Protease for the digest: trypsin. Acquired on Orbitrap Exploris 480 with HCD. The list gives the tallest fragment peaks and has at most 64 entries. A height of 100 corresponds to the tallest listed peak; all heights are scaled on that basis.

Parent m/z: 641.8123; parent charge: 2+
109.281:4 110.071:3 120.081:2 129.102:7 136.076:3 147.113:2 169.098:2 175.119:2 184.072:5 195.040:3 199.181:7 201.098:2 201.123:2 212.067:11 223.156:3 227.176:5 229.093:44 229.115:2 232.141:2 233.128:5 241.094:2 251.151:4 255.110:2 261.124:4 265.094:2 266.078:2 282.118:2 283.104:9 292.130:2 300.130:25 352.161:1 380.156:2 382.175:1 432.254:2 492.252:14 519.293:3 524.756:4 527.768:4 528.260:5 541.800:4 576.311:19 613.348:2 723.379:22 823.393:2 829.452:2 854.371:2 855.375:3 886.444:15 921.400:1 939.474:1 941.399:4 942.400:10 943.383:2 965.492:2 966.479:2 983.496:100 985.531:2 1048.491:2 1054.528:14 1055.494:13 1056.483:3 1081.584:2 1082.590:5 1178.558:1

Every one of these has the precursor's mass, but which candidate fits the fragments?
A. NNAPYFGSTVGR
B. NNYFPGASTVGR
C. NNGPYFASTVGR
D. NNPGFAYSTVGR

A, namely NNAPYFGSTVGR. Matched ions (b and y): 13 for A, 7 for B, 7 for C and 7 for D.

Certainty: confident
Ion assignments: 120.081 immonium F, 136.076 immonium Y, 169.098 AP internal, 175.119 y1, 201.098 a2, 201.123 TV internal, 212.067 b2-17, 229.093 b2, 232.141 y2, 233.128 PY-28 internal, 261.124 PY internal, 282.118 b3-18, 283.104 b3-17, 292.130 FGS internal, 300.130 b3, 380.156 b4-17, 432.254 y4, 492.252 y9^2+, 519.293 y5, 527.768 y10^2+, 576.311 y6, 723.379 y7, 886.444 y8, 965.492 y9-18, 983.496 y9, 1054.528 y10